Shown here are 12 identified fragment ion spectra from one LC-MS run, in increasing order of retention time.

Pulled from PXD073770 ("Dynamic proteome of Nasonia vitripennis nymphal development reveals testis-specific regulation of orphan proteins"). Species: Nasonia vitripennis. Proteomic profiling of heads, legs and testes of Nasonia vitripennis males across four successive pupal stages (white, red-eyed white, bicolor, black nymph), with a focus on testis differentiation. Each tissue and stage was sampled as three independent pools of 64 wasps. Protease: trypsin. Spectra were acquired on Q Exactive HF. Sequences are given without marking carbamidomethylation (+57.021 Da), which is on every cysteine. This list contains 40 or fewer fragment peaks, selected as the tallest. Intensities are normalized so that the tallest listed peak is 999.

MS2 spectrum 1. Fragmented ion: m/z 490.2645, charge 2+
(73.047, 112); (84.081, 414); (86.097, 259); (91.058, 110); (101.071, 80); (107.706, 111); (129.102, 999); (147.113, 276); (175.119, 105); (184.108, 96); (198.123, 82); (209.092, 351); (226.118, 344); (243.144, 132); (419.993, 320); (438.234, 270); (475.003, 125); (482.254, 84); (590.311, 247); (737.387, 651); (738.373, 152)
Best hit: NKFVENTK
Estimated confidence: 90%
Mods: none
Assigned peaks:
129.102 → y1-H2O
737.387 → y6
84.081 → imm. K-NH3
226.118 → b2-NH3
147.113 → y1
590.311 → y5
243.144 → b2

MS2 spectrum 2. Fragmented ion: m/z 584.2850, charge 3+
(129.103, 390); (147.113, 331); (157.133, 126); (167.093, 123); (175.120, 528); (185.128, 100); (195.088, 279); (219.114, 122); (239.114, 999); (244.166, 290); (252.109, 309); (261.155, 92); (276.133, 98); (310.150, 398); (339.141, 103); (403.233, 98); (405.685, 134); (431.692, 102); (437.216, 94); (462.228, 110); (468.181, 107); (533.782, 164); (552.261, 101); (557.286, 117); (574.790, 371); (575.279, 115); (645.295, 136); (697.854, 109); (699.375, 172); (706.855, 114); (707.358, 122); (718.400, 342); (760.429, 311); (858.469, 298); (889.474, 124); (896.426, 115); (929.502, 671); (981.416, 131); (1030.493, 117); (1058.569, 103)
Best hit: SGGHEGISHETQKLDR
Estimated confidence: 90%
Mods: none
Assigned peaks:
175.120 → y1
760.429 → y6
889.474 → y7
707.358 → y12++ iso1
557.286 → y9++
706.855 → y12++
697.854 → y12-H2O++
468.181 → b5
339.141 → b4
431.692 → b9++
403.233 → y3

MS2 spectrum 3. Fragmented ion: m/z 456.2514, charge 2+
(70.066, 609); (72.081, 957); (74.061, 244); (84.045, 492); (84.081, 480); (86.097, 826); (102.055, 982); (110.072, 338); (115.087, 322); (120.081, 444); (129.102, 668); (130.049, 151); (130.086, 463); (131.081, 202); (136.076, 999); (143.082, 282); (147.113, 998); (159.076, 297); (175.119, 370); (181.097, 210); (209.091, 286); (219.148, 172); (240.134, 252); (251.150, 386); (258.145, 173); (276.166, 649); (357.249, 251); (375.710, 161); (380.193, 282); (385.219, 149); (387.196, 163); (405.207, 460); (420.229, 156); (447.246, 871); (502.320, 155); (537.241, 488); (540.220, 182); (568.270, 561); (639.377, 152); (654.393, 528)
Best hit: QPTNNPLK
Estimated confidence: 85%
Mods: none
Assigned peaks:
147.113 → y1
447.246 → precursor-H2O++
86.097 → imm. L/I
129.102 → y1-H2O
70.066 → imm. P
84.045 → imm. Q-NH3
537.241 → b5-H2O
84.081 → imm. K-NH3
130.086 → y1-NH3
209.091 → b2-NH3
357.249 → y3
74.061 → imm. T
Likely interfering peptide: IHECEEYETR, charge 3, m/z 455.86; its peaks: y1 175.119, b2 251.150, y2 276.166, b3 380.193, y3 405.207, b4 540.220, y4 568.270

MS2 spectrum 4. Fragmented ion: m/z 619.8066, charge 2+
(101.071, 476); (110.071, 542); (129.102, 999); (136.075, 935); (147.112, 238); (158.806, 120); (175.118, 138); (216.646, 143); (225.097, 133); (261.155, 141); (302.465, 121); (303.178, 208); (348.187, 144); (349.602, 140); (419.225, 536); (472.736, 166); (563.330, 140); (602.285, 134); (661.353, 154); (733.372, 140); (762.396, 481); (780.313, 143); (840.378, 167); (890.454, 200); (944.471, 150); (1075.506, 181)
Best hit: YGQQTEIASNK
Estimated confidence: 99%
Mods: none
Assigned peaks:
129.102 → y1-H2O
136.075 → imm. Y
419.225 → y4
762.396 → y7
101.071 → imm. Q
147.112 → y1
890.454 → y8
661.353 → y6
348.187 → y3
261.155 → y2

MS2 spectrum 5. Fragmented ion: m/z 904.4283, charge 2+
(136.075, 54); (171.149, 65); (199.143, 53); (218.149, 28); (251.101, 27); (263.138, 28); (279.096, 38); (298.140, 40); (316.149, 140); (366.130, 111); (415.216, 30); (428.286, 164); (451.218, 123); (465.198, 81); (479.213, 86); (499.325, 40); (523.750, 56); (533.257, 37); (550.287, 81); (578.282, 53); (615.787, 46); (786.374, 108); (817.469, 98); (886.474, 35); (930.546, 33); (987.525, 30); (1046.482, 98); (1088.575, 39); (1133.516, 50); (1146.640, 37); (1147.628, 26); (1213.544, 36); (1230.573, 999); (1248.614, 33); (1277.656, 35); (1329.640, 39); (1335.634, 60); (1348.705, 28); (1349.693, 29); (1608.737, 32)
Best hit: LSDYVPSPYPNEEAAR
Estimated confidence: 90%
Mods: none
Assigned peaks:
1230.573 → y11
316.149 → b3
451.218 → a4
366.130 → internal SDY
786.374 → y7
1046.482 → y9
479.213 → b4
465.198 → internal SDYV
550.287 → a5
523.750 → y9++
136.075 → imm. Y
578.282 → b5
1133.516 → y10
615.787 → y11++
298.140 → b3-H2O
1329.640 → y12
279.096 → internal DY
1213.544 → y11-NH3
263.138 → internal YV
251.101 → internal DY-CO

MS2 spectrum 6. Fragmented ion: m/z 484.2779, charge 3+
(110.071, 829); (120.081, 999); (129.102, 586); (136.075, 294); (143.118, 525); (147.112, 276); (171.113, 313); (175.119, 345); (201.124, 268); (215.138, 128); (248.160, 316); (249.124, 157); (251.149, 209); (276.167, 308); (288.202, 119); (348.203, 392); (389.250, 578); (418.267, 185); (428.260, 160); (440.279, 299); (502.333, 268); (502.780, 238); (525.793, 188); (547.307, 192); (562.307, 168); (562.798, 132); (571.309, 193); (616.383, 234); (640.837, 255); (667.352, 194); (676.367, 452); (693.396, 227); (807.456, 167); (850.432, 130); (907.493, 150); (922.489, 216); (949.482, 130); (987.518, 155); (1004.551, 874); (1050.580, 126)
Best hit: VPLHPGSFNLITR
Estimated confidence: 99%
Mods: none
Assigned peaks:
120.081 → imm. F
1004.551 → y9
110.071 → imm. H
389.250 → y3
348.203 → internal PLH
175.119 → y1
276.167 → y2
502.333 → y4
502.780 → y9++
616.383 → y5
251.149 → internal LH
571.309 → y10++
562.307 → y10-H2O++
987.518 → y9-NH3
907.493 → y8
562.798 → y10-NH3++
949.482 → b9
215.138 → internal IT
Likely interfering peptide: VATEKDFLEAVTK, charge 3, m/z 484.26; its peaks: y1 147.112, b2 171.113, y2 248.160, y4 418.267, y5 547.307, y7 807.456, y8 922.489, y9 1050.580

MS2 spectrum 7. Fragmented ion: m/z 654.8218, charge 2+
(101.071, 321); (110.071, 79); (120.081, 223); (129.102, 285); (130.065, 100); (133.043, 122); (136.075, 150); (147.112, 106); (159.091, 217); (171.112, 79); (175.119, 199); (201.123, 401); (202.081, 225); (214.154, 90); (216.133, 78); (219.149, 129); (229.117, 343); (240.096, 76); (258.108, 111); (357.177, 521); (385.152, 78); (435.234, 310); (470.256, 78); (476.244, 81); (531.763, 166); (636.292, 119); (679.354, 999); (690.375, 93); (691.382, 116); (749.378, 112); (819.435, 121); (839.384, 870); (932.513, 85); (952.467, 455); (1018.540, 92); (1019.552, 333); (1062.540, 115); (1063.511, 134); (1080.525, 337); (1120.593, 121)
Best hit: VEQICPFPYR
Estimated confidence: 99%
Mods: only the fixed ones
Assigned peaks:
679.354 → y5
839.384 → y6
357.177 → b3
952.467 → y7
201.123 → a2
229.117 → b2
1080.525 → y8
101.071 → imm. Q
435.234 → y3
120.081 → imm. F
175.119 → y1
136.075 → imm. Y
133.043 → imm. C(cam)
258.108 → internal EQ
470.256 → b4
240.096 → internal EQ-H2O

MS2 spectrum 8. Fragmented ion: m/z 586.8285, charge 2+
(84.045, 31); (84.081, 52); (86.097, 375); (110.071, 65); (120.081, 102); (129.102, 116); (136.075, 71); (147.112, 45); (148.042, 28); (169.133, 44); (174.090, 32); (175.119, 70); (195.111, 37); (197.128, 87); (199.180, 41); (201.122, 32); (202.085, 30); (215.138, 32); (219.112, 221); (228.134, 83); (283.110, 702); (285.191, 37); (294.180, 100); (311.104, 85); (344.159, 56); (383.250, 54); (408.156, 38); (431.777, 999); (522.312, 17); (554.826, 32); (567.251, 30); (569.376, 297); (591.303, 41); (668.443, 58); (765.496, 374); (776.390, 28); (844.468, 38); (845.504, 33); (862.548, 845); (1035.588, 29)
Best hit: M(ox)YPPVPIIAR
Estimated confidence: 99%
Mods: oxidation on M1
Assigned peaks:
431.777 → y8++
862.548 → y8
283.110 → a2
86.097 → imm. L/I
765.496 → y7
569.376 → y5
294.180 → internal PPV
197.128 → internal PV
311.104 → b2
136.075 → imm. Y
175.119 → y1
668.443 → y6
344.159 → b3-CH4SO
383.250 → y7++
169.133 → internal PV-CO
408.156 → b3
285.191 → y5++
195.111 → internal PP
554.826 → precursor-CH4SO++

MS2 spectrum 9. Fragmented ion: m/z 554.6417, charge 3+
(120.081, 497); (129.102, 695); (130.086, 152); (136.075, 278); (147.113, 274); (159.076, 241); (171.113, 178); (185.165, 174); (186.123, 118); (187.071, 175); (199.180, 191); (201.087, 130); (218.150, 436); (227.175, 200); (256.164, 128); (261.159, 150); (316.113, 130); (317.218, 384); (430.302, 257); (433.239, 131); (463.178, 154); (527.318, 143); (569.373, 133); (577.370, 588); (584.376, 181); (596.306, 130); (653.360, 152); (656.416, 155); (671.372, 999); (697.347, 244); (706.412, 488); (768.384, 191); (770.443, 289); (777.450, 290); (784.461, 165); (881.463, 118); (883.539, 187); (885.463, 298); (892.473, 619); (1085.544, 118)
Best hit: KLGLDSGVDAEFIVAK
Estimated confidence: 99%
Mods: none
Assigned peaks:
671.372 → b7
129.102 → y1-H2O
892.473 → y8
577.370 → y5
120.081 → imm. F
706.412 → y6
218.150 → y2
317.218 → y3
885.463 → b9
777.450 → y7
770.443 → b8
147.113 → y1
430.302 → y4
159.076 → internal DA-CO
171.113 → internal LG
187.071 → internal DA
463.178 → internal DAEF
130.086 → y1-NH3
653.360 → b7-H2O
261.159 → internal FI
527.318 → b5
201.087 → internal AE
316.113 → internal DAE
1085.544 → b11

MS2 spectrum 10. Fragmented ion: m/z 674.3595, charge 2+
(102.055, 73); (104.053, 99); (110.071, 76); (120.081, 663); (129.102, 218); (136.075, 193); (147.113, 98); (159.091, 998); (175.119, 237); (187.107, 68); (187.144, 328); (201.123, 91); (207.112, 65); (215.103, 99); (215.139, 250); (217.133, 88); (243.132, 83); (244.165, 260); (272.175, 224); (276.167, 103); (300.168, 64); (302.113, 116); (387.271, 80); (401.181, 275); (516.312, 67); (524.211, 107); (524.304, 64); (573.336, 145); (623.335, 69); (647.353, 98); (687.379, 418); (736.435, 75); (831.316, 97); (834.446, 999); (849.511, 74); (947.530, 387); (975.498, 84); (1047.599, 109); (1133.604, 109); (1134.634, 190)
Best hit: VDWLFNGEVIR
Estimated confidence: 99%
Mods: none
Assigned peaks:
834.446 → y7
159.091 → imm. W
120.081 → imm. F
687.379 → y6
947.530 → y8
401.181 → b3
175.119 → y1
272.175 → internal WL-CO
573.336 → y5
302.113 → internal DW
1133.604 → y9
215.103 → b2
387.271 → y3
102.055 → imm. E
187.107 → a2
516.312 → y4
300.168 → internal WL

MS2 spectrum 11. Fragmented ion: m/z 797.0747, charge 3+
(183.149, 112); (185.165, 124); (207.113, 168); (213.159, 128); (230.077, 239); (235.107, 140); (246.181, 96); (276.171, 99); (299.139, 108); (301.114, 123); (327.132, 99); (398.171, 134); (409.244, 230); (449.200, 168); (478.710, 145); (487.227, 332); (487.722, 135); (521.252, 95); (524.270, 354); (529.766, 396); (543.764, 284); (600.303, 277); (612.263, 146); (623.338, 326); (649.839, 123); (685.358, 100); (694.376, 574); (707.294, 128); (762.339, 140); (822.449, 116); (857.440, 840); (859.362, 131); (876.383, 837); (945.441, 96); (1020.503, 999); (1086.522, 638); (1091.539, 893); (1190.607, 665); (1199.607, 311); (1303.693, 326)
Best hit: DNAGEFKNPLIVAYYAVDYVK
Estimated confidence: 99%
Mods: none
Assigned peaks:
1020.503 → y8
1091.539 → y9
857.440 → y7
876.383 → b8
1190.607 → y10
1086.522 → b10
694.376 → y6
524.270 → y4
487.227 → b9++
623.338 → y5
1303.693 → y11
1199.607 → b11
543.764 → b10++
600.303 → b11++
230.077 → b2
409.244 → y3
207.113 → internal AY-CO
449.200 → internal YAVD
478.710 → b9-NH3++
235.107 → internal AY
762.339 → b7
398.171 → internal AYY
859.362 → b8-NH3
213.159 → internal IV
185.165 → internal IV-CO
301.114 → b3
649.839 → b12++
299.139 → internal YY-CO
685.358 → b13++
276.171 → internal FK
327.132 → internal YY
246.181 → y2

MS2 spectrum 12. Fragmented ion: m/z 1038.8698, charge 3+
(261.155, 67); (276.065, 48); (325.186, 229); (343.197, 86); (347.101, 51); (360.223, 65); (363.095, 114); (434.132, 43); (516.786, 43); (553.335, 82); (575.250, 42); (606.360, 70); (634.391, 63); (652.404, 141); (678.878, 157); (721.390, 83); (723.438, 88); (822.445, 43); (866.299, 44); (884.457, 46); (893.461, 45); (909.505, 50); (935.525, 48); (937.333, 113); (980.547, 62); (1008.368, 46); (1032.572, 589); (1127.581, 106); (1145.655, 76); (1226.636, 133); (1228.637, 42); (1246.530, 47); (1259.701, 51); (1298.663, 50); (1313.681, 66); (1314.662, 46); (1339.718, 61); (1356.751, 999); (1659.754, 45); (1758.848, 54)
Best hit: IGATPIVAGEAM(ox)VSCDAVPNLPTIDFVVGGK
Estimated confidence: 99%
Mods: oxidation on M12
Assigned peaks:
1356.751 → y13
1032.572 → y10
325.186 → b4-H2O
678.878 → y13++
652.404 → b7
1226.636 → b13
363.095 → internal SCD
1127.581 → b12
723.438 → b8
343.197 → b4
721.390 → y7
553.335 → b6
1145.655 → y11
606.360 → y6
261.155 → y3
1313.681 → b14
360.223 → y4
634.391 → b7-H2O
980.547 → b11
1339.718 → y13-NH3
1758.848 → b18
1259.701 → y12
347.101 → internal CDA
909.505 → b10
276.065 → internal CD
935.525 → y9
1659.754 → b17
434.132 → internal SCDA
516.786 → y10++